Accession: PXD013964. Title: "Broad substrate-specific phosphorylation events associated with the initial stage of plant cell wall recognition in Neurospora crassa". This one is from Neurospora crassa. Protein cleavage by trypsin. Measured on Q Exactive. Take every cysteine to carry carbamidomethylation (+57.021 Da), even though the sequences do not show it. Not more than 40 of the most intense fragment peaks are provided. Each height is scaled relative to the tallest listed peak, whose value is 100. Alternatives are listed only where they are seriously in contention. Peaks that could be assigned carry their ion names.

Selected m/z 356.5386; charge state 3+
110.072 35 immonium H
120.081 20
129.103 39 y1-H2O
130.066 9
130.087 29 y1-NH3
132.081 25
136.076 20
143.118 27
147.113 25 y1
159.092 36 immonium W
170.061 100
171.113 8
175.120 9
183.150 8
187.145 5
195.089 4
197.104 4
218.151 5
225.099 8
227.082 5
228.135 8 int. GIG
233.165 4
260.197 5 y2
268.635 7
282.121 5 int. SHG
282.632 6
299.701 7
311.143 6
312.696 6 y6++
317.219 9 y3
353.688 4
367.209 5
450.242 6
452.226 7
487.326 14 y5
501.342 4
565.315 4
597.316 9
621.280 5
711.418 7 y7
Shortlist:
  WGLSHGIGLK (0.99)
Molecular formula: C50H78N14O12; Monoisotopic mass: 1066.5924 Da; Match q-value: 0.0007; Source protein: Pyruvate kinase (ace-8, Q7RVA8); Protein positions: 479-488; Measured neutral mass: 1066.594 Da; Order not shown by the fragments: W1-L3, G6-I7